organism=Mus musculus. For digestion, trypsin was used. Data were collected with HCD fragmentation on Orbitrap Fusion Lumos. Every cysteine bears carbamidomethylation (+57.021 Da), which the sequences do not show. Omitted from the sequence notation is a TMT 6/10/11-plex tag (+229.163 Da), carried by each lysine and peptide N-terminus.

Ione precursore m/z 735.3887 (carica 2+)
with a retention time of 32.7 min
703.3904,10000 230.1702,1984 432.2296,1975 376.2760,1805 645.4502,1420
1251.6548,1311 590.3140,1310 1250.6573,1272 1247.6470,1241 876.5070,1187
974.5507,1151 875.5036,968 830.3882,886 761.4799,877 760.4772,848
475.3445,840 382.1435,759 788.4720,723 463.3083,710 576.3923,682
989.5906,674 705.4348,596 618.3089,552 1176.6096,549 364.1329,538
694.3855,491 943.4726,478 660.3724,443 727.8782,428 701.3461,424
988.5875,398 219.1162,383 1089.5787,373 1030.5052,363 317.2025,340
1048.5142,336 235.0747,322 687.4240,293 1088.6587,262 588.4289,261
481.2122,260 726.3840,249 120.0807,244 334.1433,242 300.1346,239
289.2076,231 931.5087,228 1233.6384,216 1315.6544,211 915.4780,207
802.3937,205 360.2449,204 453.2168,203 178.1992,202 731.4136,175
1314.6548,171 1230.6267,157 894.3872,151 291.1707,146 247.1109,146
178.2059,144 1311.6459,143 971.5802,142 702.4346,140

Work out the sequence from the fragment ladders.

At charge 2+, a precursor m/z of 735.3887 gives a neutral mass of 1468.763 Da.

y ladder, read from the C-terminal end, beginning with water plus a proton (19.018):
y1 376.2760: +357.2582 = K(+229.16)
y2 463.3083: +87.0323 = S
y3 576.3923: +113.0840 = L/I
y4 705.4348: +129.0425 = E
Remaining mass between the last y ion and MH+: 764.34 = residues not identified by this step

b ladder, read from the N-terminal end, beginning with a proton (1.007):
b1 317.2025: +316.1952 = S with the terminal +229.16
b2 432.2296: +115.0271 = D
b3 618.3089: +186.0793 = W
b5 894.3872: +276.0783 = maybe E + M(+15.99); order not shown
(MH+ - H2O) less the final b ion: 557.37 = residues not identified by this step

Joining the ladders at b 618.3089 and y 705.4348: 147.03 = M(+15.99)

The spectrum matches SDWM[Oxidation]ELSK, whose calculated mass is 1468.764 Da. The mass differences alone cannot distinguish L from I.

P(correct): 99%
Peak assignments:
  230.1702 whole tag
  289.2076 a_1+
  317.2025 b_1+
  376.2760 y_1+
  432.2296 b_2+
  463.3083 y_2+
  576.3923 y_3+
  590.3140 a_3+
  618.3089 b_3+
  687.4240 y_4-H2O+
  701.3461 b_4-CH4SO+
  703.3904 parent-CH4SO++
  705.4348 y_4+
  726.3840 parent-H2O++
  788.4720 y_5-CH4SO+
  830.3882 b_5-CH4SO+
  894.3872 b_5+
  943.4726 b_6-CH4SO+
  974.5507 y_6-CH4SO+
  1030.5052 b_7-CH4SO+
  1089.5787 y_7-CH4SO+